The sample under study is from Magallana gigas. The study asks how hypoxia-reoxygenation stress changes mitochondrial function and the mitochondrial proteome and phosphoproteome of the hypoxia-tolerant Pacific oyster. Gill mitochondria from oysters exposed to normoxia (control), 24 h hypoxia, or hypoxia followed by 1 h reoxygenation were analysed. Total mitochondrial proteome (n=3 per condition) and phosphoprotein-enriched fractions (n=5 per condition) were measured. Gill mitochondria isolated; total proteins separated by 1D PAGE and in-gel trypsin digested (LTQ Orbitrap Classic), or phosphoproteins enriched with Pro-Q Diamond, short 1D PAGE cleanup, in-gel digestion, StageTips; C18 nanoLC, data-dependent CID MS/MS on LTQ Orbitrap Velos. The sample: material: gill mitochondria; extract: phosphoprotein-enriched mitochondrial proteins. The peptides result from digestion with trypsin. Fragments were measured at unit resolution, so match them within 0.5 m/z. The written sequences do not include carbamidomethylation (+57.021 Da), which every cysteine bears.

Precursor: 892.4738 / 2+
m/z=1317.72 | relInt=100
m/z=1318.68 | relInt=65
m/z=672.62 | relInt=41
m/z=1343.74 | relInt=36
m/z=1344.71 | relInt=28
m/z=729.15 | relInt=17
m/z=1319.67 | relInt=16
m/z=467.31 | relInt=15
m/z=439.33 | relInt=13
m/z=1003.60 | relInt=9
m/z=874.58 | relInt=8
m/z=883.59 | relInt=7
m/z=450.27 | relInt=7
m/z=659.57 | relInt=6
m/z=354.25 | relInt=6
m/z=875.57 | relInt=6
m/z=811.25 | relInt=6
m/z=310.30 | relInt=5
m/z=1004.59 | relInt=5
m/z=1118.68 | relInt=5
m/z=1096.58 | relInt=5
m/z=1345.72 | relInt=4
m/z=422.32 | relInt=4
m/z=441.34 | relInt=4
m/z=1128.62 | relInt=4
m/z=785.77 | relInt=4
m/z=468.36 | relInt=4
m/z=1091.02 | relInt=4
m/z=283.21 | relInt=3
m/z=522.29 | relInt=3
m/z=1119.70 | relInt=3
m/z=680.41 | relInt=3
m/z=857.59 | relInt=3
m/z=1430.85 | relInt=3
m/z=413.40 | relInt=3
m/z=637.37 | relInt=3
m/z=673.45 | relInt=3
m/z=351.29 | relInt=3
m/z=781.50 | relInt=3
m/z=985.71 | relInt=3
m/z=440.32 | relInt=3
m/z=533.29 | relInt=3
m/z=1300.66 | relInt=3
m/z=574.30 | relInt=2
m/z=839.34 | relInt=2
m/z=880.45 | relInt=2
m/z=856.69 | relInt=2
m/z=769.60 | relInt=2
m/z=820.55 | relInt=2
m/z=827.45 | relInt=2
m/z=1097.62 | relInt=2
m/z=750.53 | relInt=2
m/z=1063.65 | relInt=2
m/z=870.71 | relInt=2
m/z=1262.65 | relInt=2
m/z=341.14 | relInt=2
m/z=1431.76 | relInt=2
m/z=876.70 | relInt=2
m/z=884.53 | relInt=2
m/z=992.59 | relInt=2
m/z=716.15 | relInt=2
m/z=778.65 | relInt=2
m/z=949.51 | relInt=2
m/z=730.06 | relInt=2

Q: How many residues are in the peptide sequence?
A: Length: 16 residues.

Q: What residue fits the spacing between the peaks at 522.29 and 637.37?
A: The gap amounts to 115.08; the matching residue is aspartate (D) at residue mass 115.03.

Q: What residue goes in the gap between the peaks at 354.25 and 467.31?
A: Delta = 113.06; match: leucine or isoleucine (L/I) (residue mass 113.08).

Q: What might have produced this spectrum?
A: APNAIPNNELLDFLSR, 99%

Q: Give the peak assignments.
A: 522.29: y4, 637.37: y5, 750.53: y6, 1317.72: y11, 659.57: y11(2+), 1430.85: y12, 283.21: b3, 354.25: b4, 467.31: b5, 1262.65: b12, 1300.66: y11-NH3, 450.27: b5-NH3, 439.33: a5, 883.59: parent-H2O(2+), 468.36: b5 13C, 1318.68: y11 13C, 1431.76: y12 13C

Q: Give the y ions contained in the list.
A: y4, y5, y6, y11 and y12.

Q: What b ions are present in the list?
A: b3, b4, b5 and b12.